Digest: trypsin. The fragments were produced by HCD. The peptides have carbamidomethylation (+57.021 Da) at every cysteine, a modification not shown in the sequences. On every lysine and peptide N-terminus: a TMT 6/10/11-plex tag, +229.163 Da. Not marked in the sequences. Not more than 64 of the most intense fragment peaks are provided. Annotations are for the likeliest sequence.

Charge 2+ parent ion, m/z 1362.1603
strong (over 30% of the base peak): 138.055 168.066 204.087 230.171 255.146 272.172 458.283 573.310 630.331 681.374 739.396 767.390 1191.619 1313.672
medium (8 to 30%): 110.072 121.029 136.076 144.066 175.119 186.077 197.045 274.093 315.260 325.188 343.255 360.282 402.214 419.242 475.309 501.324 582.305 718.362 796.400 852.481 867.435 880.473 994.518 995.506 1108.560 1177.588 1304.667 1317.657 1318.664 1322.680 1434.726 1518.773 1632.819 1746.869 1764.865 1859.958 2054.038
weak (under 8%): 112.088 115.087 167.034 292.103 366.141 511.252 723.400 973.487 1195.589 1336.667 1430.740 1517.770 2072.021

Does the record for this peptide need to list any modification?
Yep: phosphorylation on S12.

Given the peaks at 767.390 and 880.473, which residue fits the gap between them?
Measured gap 113.083 versus residue mass 113.084: a match to leucine or isoleucine (L/I).

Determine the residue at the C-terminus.
The residue is arginine (R).

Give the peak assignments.
immonium H (110.072), immonium R-NH3 (112.088), immonium Y (136.076), y(1) (175.119), intact tag (230.171), y(2)-NH3 (255.146), y(2) (272.172), a(1) (315.260), int PVQ (325.188), b(1) (343.255), y(3)-NH3 (402.214), y(3) (419.242), b(2) (458.283), int PVQAD (511.252), b(3) (573.310), y(4) (582.305), b(4) (630.331), y(5) (681.374), a(5) (739.396), b(5) (767.390), y(6) (796.400), a(6) (852.481), y(7) (867.435), b(6) (880.473), b(7) (994.518), y(8) (995.506), b(8) (1108.560), b(9)-H2O (1177.588), y(10) (1191.619), b(9) (1195.589), y(12)-H3PO4 (1317.657), y(12)-H3PO4 M+1 (1318.664), y(13)-H3PO4 (1430.740), b(12)-H3PO4 (1434.726), y(14)-H3PO4 (1517.770), y(14)-H3PO4 M+1 (1518.773)

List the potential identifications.
LDDGHLNNSLGS(ph)PVQADVYFPR (prob. 0.99)

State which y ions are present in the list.
y1, y2, y3, y4, y5, y6, y7, y8 and y10.

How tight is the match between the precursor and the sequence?
A theoretical m/z of 1362.1550 puts the error at +3.9 ppm.

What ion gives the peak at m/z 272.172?
m/z 272.172 is due to y(2), that is, the last 2 residues (PR), charge 1+.